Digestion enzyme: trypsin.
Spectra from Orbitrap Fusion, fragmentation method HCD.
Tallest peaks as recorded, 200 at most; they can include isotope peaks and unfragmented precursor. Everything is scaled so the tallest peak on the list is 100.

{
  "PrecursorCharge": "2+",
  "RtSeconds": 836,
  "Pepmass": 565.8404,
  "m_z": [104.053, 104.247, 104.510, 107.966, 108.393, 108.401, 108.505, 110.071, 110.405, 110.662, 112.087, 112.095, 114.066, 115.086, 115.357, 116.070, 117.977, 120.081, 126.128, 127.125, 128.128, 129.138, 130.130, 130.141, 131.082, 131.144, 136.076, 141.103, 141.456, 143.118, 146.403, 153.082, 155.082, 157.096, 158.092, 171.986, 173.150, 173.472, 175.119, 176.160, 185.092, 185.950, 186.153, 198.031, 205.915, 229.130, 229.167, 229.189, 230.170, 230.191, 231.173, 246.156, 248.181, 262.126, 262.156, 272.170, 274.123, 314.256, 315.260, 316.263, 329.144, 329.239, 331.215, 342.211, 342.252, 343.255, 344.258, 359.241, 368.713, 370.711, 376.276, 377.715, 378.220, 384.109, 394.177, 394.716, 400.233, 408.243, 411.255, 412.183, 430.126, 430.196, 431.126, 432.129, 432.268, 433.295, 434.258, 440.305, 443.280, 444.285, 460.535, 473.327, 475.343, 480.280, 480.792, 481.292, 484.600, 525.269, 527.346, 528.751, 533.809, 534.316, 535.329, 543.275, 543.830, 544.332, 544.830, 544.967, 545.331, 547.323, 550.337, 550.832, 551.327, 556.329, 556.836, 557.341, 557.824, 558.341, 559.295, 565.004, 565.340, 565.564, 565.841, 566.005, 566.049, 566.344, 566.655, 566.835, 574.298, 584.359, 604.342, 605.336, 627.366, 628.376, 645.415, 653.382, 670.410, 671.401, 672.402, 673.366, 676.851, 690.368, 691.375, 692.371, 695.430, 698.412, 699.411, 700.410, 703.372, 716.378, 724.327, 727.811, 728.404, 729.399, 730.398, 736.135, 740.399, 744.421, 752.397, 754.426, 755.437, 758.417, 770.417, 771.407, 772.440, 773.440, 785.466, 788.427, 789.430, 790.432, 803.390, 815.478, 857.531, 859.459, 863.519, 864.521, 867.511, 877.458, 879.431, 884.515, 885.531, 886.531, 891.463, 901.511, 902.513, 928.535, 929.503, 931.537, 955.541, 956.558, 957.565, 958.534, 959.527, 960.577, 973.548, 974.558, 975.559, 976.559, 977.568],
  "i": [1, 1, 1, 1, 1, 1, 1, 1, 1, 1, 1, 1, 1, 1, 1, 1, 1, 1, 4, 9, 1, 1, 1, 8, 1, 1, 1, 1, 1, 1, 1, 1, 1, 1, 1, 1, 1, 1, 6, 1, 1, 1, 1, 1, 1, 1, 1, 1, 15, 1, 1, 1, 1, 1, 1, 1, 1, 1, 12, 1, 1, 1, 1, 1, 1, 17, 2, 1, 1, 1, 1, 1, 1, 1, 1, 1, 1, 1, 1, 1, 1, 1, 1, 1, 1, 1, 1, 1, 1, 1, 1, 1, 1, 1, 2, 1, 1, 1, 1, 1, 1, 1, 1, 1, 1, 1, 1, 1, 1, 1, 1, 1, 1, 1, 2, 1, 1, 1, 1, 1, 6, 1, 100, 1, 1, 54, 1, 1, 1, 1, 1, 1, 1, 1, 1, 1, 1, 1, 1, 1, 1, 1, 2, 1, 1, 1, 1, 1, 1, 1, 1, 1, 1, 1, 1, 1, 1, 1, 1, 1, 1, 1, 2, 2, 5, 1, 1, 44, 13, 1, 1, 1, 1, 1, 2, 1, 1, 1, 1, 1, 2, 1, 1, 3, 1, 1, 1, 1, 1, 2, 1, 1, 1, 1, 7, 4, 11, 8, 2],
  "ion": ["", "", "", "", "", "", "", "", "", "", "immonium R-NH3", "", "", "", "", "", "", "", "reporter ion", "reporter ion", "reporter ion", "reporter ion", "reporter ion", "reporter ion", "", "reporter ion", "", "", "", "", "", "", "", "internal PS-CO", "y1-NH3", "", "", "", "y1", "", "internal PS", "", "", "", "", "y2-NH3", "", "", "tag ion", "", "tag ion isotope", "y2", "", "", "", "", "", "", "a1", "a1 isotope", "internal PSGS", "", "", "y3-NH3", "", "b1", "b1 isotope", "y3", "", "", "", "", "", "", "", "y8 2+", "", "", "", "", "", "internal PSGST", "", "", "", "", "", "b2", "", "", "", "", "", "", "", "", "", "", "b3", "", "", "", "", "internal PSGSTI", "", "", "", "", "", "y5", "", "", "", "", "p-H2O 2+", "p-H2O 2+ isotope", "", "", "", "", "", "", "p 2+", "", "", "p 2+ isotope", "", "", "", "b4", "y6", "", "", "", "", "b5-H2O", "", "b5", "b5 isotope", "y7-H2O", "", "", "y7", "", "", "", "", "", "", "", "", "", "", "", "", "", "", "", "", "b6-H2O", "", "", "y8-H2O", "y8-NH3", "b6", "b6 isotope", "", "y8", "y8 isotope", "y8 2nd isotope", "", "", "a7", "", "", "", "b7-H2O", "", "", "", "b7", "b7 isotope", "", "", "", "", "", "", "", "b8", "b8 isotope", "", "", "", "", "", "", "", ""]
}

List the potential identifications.
(tmt)-IPSGSTIAR 0.99